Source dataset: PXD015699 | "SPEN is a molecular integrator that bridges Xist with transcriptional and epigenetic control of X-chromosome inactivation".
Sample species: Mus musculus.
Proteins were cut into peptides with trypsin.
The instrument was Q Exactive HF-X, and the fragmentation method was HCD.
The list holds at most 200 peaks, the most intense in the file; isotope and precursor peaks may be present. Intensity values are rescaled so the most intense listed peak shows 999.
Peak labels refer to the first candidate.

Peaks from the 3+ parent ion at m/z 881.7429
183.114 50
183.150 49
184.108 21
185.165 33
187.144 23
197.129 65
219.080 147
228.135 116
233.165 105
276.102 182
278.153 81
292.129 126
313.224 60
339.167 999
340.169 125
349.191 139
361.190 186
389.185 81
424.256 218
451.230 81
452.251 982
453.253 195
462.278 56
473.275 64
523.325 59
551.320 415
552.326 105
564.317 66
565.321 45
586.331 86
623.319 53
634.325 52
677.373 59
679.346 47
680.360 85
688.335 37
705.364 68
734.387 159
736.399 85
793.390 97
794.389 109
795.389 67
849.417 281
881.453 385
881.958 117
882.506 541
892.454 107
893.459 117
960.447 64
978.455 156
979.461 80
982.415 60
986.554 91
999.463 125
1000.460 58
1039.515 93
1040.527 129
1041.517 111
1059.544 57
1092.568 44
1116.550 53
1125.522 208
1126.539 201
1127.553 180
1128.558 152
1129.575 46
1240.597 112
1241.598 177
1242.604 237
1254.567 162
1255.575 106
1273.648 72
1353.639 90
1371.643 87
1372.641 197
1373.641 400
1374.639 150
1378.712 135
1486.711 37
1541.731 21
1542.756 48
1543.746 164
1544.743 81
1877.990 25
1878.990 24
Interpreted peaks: {"278.153": "y2 +MK", "349.191": "y3 +A", "462.278": "y4 +I", "677.373": "y6 +SQ", "734.387": "y7 +G", "849.417": "y8 +D", "978.455": "y9 +E", "1125.522": "y10 +F", "1254.567": "y11 +E", "1353.639": "y12 +V", "1240.597": "y22(2+)", "634.325": "b6", "705.364": "b7 +A", "999.463": "b9 +YM", "960.447": "y9-H2O", "688.335": "b7-NH3", "982.415": "b9-NH3", "1371.643": "b12-H2O", "1372.641": "b12-NH3", "979.461": "y9 13C", "1000.460": "b9 13C", "1255.575": "y11 13C"}
Possible identities:
#1 YLGSNVAYMYQVEFEDGSQIAMK (near certain, 99%)
Modified residues: none
Calculated monoisotopic mass: 2642.2033 Da
Mass error: +1.4 ppm
Matched intensity: 21%
Backbone bonds with an ion: 14 of 22
Species: Mus musculus
Observed mass: 2642.207 Da
Order not fixed by the main ion series: L2-V6, Y8-M9, Y10-Q11, S18-Q19, M22-K23